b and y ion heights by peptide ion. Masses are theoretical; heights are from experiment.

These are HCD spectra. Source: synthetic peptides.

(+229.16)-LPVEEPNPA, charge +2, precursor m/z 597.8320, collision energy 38
187.108  100 (y2)
301.151  2 (y3)
343.254  40 (b1)
398.203  3 (y4)
440.307  3 (b2)
539.375  18 (b3)
668.418  26 (b4)
797.461  37 (b5)
894.513  3 (b6)
1008.556  14 (b7)

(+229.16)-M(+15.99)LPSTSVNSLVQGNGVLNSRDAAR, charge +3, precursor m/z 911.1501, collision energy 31
175.119  29 (y1)
317.193  57 (y3)
377.206  29 (b1)
490.290  29 (b2)
862.454  57 (b6)
1121.580  100 (y22++)
1178.122  29 (y23++)

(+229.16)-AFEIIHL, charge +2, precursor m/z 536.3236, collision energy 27
269.161  100 (y2)
301.207  3 (b1)
382.245  12 (y3)
448.276  2 (b2)
470.776  86 (b6++)
495.329  2 (y4)
577.318  19 (b3)
690.402  42 (b4)
803.486  80 (b5)